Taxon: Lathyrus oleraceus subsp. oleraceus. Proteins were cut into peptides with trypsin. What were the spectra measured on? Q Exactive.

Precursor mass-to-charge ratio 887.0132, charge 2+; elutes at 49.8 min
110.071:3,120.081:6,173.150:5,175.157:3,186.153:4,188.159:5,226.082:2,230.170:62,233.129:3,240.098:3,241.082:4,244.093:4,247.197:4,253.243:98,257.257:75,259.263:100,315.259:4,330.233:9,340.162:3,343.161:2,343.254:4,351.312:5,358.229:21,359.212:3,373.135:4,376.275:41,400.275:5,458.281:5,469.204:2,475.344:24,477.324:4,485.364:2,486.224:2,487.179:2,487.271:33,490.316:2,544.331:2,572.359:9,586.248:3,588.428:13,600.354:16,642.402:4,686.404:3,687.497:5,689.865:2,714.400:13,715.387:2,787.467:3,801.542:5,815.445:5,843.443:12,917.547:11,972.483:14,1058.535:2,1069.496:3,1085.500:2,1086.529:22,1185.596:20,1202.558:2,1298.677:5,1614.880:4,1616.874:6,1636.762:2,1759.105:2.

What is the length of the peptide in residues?
11 residues.

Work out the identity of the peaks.
intact tag (230.170); a1 (330.233); int(ENV) (343.161); b1 (358.229); int(NEE) (373.135); y1 (376.275); y2 (475.344); int(NEEN) (487.179); b2 (487.271); a3 (572.359); y3 (588.428); b3 (600.354); a4 (686.404); y4 (687.497); b4 (714.400); y5 (801.542); a5 (815.445); b5 (843.443); b6 (972.483); a7 (1058.535); b7-NH3 (1069.496); b7 (1086.529); b8 (1185.596); b9 (1298.677)

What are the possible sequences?
[+229.1629]-QEINEENVIVK[+229.1629] - near certain, 99%

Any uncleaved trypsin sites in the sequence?
The peptide contains none.

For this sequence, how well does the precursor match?
Error +1.9 ppm vs. calculated m/z 887.0116.